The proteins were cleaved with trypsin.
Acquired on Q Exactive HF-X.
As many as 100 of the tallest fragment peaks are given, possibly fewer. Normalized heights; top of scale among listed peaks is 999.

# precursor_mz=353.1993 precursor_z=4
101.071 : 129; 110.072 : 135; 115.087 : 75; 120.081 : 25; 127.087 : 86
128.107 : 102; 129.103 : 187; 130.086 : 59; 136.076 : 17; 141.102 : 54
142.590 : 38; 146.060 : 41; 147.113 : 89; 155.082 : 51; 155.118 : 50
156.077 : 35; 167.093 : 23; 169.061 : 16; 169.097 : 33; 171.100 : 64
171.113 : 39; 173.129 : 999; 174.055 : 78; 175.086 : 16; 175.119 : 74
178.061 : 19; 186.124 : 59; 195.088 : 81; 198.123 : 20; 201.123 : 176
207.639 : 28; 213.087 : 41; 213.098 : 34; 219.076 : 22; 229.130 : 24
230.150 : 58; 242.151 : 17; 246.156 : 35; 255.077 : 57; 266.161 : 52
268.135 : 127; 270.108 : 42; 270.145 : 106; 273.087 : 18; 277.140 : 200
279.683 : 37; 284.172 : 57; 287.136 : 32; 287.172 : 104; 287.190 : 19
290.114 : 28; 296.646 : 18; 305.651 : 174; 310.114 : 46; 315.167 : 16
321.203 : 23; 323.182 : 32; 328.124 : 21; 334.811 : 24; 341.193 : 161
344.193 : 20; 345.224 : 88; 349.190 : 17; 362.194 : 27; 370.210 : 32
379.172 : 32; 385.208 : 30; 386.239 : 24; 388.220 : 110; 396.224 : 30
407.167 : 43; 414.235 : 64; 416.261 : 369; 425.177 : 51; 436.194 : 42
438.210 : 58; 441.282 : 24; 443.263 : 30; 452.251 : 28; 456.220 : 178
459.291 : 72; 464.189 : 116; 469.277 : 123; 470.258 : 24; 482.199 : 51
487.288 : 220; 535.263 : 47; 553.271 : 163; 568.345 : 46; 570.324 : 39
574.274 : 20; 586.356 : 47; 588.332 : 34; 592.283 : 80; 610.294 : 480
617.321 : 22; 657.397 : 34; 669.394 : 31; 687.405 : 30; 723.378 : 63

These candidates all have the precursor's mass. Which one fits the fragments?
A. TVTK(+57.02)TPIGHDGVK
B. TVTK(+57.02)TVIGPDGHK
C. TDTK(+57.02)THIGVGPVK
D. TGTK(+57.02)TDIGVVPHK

The answer is B, TVTK(+57.02)TVIGPDGHK.

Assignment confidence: 0.85
Fragment matches: {"y1 +K": 147.11, "y2 +H": 284.17, "y2++": 142.59, "y3 +G": 341.19, "y3++": 171.10, "y4 +D": 456.22, "y5 +P": 553.27, "y5++": 277.14, "y6 +G": 610.29, "y6++": 305.65, "y7 +I": 723.38, "y7++": 362.19, "y10+++ +K(+57.02)TV": 370.21, "b2 +TV": 201.12, "b4 +TK(+57.02)": 487.29, "b5 +T": 588.33, "b6 +V": 687.41, "y1-H2O": 129.10, "y1-NH3": 130.09, "y2-H2O": 266.16, "y3-H2O": 323.18, "y4-H2O": 438.21, "y5-H2O": 535.26, "y5-H2O++": 268.14, "y6-H2O": 592.28, "y6-H2O++": 296.65, "b4-H2O": 469.28, "b4-NH3": 470.26, "b5-H2O": 570.32, "b6-H2O": 669.39, "a2": 173.13, "a4": 459.29, "int. GP-CO": 127.09, "int. GP": 155.08, "int. GH-CO": 167.09, "int. IG": 171.11, "int. GH": 195.09, "int. PD": 213.09, "int. GPD": 270.11, "int. TK(+57.02)": 287.17, "int. DGH": 310.11, "int. VTK(+57.02)": 386.24, "int. TK(+57.02)T": 388.22, "int. PDGH": 407.17, "immonium H": 110.07}